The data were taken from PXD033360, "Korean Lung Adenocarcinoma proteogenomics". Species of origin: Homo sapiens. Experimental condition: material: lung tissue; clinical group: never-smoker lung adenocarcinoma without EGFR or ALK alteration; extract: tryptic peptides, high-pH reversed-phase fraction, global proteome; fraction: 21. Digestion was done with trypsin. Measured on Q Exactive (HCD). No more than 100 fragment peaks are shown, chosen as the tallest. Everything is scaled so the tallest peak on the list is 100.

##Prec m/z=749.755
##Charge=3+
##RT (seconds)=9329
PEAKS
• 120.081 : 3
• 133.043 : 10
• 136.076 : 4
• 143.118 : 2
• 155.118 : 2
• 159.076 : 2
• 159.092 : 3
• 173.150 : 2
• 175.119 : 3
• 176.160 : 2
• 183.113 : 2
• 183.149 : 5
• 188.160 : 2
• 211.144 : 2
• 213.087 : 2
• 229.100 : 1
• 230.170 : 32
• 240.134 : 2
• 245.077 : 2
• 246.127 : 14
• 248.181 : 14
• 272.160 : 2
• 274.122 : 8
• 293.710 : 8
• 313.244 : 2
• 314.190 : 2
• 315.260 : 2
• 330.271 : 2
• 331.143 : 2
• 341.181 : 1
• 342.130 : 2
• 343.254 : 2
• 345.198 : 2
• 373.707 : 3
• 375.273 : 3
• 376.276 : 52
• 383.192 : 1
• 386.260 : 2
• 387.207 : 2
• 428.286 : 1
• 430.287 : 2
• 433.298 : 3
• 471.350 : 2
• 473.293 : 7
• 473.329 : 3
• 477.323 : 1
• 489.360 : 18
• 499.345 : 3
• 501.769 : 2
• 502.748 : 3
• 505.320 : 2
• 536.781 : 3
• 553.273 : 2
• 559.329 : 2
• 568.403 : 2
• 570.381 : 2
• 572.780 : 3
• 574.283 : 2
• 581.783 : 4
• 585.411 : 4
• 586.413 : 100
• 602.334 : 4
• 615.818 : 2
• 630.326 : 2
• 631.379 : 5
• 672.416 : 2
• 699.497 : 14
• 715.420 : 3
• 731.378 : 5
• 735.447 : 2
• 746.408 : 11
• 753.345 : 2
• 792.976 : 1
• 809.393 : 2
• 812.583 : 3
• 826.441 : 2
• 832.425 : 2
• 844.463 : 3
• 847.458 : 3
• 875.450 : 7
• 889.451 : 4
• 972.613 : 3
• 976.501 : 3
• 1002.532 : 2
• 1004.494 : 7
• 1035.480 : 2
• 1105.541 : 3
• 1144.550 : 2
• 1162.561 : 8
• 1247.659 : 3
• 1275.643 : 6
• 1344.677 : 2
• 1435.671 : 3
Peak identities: 133.04 = a1; 159.08 = int TG; 183.15 = int LP-CO; 211.14 = int LP; 230.17 = cleaved tag; 245.08 = int DE; 246.13 = a2; 272.16 = int TGL; 274.12 = b2; 293.71 = y3(2+); 331.14 = int GLC(cam); 373.71 = b4(2+); 376.28 = y1; 387.21 = int LC(cam)L; 471.35 = y2-H2O; 473.29 = int K(tmt)D; 489.36 = y2; 502.75 = b6(2+); 553.27 = b7(2+); 568.40 = y3-H2O; 572.78 = b8-H2O(2+); 581.78 = b8(2+); 586.41 = y3; 602.33 = int K(tmt)DE; 631.38 = b3; 699.50 = y4; 715.42 = int IK(tmt)DE; 731.38 = int K(tmt)DEE; 746.41 = b4; 812.58 = y5; 847.46 = a5; 875.45 = b5; 972.61 = y6; 976.50 = a6; 1004.49 = b6; 1105.54 = b7; 1144.55 = b8-H2O; 1162.56 = b8; 1247.66 = a9; 1275.64 = b9; 1435.67 = b10
Putative peptide: C(cam)IK(tmt)DEETGLC(cam)LLPLK(tmt) [confident, 99%]
PTMs: carbamidomethylation on C1, a TMT 6/10/11-plex tag on K3, carbamidomethylation on C10 and a TMT 6/10/11-plex tag on K15
Calculated mass: 2246.2420 Da
Intensity explained: 75%
Bonds covered: 13 of 14
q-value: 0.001
Observed mass: 2246.243 Da
Order not shown by the fragments: C1-I2